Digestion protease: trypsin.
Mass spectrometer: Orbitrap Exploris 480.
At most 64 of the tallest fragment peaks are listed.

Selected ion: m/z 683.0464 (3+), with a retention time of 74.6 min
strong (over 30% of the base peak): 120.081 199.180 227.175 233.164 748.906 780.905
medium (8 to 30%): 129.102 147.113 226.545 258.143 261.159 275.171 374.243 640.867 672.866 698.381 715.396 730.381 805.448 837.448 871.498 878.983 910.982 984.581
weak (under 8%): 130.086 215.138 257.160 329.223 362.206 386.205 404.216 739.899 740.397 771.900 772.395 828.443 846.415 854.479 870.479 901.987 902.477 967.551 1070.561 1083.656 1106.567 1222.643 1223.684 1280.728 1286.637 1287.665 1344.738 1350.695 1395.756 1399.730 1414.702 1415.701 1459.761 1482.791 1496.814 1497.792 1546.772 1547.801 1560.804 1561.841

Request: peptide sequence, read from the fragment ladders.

Converting the precursor at m/z 683.0464 (3+) to neutral mass gives 2046.117 Da.

Starting from water plus a proton (19.018), the y series reads from the C-terminus:
y1 147.113: +128.095 = K
y2 275.171: +128.058 = Q
y3 404.216: +129.045 = E
y(n) 715.396: +311.180 = a stretch of undetermined residues
y(n) 871.498: +156.102 = R
y(n) 984.581: +113.083 = L/I
y(n) 1083.656: +99.075 = V
y(n) 1344.738: +261.082 = maybe C(+57.02) + T, or M(+15.99) + N; order not shown
y(n) 1459.761: +115.023 = D
y(n) 1560.804: +101.043 = T
From the end of the y ladder to the whole peptide (MH+): 486.32 = a stretch of undetermined residues

From a start of one proton (1.007), the b ions read from the N-terminal end:
b2 227.175: +226.168 = a mass that would fit L/I + L/I
b3 374.243: +147.068 = F

From b 374.243, y 1560.804 and the neutral mass: 113.08 = L/I

From these steps alone: (226.168 Da)FLTD(261.082 Da)VLR(311.180 Da)EQK. I and L are not distinguished.

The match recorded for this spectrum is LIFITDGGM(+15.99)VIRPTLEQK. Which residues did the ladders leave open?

- LI: calculated 226.168, observed 226.168
- GGM(+15.99): calculated 261.078, observed 261.082
- PTL: calculated 311.185, observed 311.180
Calculated mass 2046.118 Da; observed 2046.117 Da.

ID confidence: almost certain, 99%
Annotated peaks:
199.180	a2
227.175	b2
233.164	int IF-CO
780.905	y14^2
120.081	imm F
748.906	y14-CH4SO^2
261.159	int IF
374.243	b3
910.982	y16^2
672.866	y12^2
878.983	y16-CH4SO^2
837.448	y15^2
805.448	y15-CH4SO^2
258.143	y2-NH3
129.102	y1-H2O
147.113	y1
275.171	y2
730.381	y13^2
640.867	y12-CH4SO^2
871.498	y7
984.581	y8
715.396	y6
698.381	y13-CH4SO^2
257.160	y2-H2O
1496.814	y14-CH4SO
1560.804	y14
1083.656	y9
130.086	y1-NH3
386.205	y3-H2O
772.395	y14-NH3^2
1459.761	y13
215.138	int IT
1344.738	y12
362.206	int FIT
404.216	y3
1395.756	y13-CH4SO
1280.728	y12-CH4SO
902.477	y16-NH3^2
828.443	y15-H2O^2
967.551	y8-NH3
854.479	y7-NH3
771.900	y14-H2O^2